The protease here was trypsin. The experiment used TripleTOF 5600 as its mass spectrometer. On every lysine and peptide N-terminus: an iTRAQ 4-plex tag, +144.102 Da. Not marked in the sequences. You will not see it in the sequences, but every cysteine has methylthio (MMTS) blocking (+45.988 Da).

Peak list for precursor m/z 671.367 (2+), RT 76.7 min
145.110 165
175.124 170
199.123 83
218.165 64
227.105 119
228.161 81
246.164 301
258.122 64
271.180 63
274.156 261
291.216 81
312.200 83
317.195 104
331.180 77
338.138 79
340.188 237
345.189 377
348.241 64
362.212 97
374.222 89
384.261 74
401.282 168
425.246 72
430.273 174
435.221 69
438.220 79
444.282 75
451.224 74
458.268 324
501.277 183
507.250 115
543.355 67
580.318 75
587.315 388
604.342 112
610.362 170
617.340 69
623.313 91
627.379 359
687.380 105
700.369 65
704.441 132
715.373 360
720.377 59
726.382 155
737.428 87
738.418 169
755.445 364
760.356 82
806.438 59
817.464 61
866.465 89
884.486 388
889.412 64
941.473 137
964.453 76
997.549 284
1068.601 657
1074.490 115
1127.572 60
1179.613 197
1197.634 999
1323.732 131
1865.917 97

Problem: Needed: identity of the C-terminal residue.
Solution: It is arginine (R).

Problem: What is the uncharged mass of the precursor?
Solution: The value is 1340.719 Da, the product of (m/z − 1.00728) and 2.

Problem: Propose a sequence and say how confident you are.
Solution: EALEQPELLR
Estimated confidence: 0.99

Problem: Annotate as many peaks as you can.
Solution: 401.28 is y3, 627.38 is y5, 755.45 is y6, 884.49 is y7, 997.55 is y8, 1068.60 is y9, 274.16 is b1, 345.19 is b2, 458.27 is b3, 587.32 is b4, 715.37 is b5, 941.47 is b7, 271.18 is y2-NH3, 384.26 is y3-NH3, 610.36 is y5-NH3, 737.43 is y6-H2O, 738.42 is y6-NH3, 866.47 is y7-H2O, 317.20 is a2, 430.27 is a3, 687.38 is a5, 340.19 is internal PEL, 145.11 is intact tag

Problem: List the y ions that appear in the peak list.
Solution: y3, y5, y6, y7, y8 and y9.